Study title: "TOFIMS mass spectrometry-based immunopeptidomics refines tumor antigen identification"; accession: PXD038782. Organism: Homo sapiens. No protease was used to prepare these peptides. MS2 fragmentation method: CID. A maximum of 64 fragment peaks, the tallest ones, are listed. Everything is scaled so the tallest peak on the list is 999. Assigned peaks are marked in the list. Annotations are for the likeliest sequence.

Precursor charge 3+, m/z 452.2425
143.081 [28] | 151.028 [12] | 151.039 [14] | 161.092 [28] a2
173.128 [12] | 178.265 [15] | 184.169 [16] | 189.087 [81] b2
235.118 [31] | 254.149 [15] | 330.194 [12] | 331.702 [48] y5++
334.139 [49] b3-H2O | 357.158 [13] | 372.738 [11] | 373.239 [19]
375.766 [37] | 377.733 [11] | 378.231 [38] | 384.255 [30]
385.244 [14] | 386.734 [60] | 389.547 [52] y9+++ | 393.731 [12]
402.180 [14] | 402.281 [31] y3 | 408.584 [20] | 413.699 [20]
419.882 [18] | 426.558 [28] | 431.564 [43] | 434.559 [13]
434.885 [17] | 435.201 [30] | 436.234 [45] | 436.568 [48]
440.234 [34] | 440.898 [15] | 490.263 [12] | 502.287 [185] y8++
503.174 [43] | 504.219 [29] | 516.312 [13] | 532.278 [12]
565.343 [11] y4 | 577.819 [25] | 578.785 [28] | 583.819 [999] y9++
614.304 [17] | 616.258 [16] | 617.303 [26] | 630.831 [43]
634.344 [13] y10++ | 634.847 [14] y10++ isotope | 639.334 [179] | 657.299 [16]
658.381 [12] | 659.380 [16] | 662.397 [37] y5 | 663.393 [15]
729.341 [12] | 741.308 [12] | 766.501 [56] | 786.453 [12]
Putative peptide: STYLNNPYVRK (confidence 99%)
Chemical formula: C61H95N17O18
Calculated mass: 1353.7041 Da
Precursor mass error: +1.2 ppm
Explained intensity: 54%
Cleavages seen: 6 of 10
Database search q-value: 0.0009
From protein: Lysosomal protective protein (CTSA, P10619)
Organism: Homo sapiens
Neutral mass: 1353.706 Da